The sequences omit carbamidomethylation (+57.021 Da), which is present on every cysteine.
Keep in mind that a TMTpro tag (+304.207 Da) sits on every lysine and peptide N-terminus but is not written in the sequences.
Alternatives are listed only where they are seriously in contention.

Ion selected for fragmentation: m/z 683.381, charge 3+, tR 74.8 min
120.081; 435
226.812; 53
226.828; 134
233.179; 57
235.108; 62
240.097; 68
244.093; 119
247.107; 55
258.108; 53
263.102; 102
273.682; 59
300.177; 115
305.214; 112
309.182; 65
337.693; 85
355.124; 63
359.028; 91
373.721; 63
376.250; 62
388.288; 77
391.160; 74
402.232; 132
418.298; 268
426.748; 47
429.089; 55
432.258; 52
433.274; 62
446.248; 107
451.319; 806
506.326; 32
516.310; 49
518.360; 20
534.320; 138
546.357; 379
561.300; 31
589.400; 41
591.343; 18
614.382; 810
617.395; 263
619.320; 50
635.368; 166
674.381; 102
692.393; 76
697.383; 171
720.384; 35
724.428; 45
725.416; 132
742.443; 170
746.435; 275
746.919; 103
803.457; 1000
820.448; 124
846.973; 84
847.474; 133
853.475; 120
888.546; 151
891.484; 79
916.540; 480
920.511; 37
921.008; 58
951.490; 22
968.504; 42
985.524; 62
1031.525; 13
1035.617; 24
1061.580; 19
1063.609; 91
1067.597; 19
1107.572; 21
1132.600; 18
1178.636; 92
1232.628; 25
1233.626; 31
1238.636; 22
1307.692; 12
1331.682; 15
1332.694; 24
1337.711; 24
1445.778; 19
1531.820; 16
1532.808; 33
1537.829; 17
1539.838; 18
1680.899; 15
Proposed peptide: LQAEGLFDQQYK - 0.99
Formula: C81[13C]14H148N18[15N]4O27 | Calculated monoisotopic mass: 2047.1235 Da | Matched intensity: 66% | Bonds covered: 11 of 11 | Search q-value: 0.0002 | Precursor neutral mass: 2047.121 Da | Order not fixed by the main ion series: none
Peak annotations:
120.081  immonium F
235.108  internal FD-CO
240.097  internal AEG-H2O
244.093  internal DQ
258.108  internal AEG
263.102  internal FD
305.214  intact tag
391.160  internal FDQ
418.298  b1
451.319  y1
518.360  a2
546.357  b2
589.400  a3
614.382  y2
617.395  b3
724.428  y3-H2O
725.416  y3-NH3
742.443  y3
746.435  b4
803.457  b5
853.475  y4-NH3
888.546  a6
916.540  b6
968.504  y5-NH3
985.524  y5
1035.617  a7
1063.609  b7
1132.600  y6
1178.636  b8
Probably mixed in: AGTTGQAFSLVGDKDIESLGR, charge 4, m/z 683.38; its peaks: y4 432.258, b2 433.274, b3 534.320, y5 561.300, b4 635.368, y6 674.381, b5 692.393, b6 820.448, b7 891.484

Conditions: The sample was digested using trypsin. Data were collected on Orbitrap Fusion Lumos.